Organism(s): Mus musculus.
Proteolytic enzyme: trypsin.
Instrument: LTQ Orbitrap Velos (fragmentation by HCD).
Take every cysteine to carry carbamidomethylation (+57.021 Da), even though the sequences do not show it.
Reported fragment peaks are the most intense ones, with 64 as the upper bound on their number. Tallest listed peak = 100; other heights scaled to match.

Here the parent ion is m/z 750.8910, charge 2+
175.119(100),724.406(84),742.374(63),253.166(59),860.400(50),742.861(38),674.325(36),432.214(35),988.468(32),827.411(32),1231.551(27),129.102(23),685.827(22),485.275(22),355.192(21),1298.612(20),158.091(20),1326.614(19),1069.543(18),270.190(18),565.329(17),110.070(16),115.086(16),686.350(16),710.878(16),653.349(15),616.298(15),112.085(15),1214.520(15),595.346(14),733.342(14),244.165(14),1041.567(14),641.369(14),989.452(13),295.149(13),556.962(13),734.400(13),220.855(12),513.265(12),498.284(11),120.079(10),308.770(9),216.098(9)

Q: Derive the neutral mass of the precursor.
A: First m/z − 1.00728, then × 2: 1499.767 Da.

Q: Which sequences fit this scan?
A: {"IRNEKGEIEQER": "very high, 99%"}

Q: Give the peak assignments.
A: 112.085 [imm(R-NH3)] | 158.091 [y1-NH3] | 175.119 [y1] | 253.166 [b2-NH3] | 270.190 [b2] | 432.214 [y3] | 485.275 [a4] | 513.265 [b4] | 616.298 [y10^2+] | 641.369 [b5] | 674.325 [y5] | 685.827 [y11-NH3^2+] | 742.374 [prec-NH3^2+] | 827.411 [b7] | 860.400 [y7] | 988.468 [y8] | 1069.543 [b9] | 1214.520 [y10-NH3] | 1231.551 [y10] | 1326.614 [b11]

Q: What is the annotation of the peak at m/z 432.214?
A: The ion at m/z 432.214 is y3, corresponding to the last 3 residues (QER), charge 1+.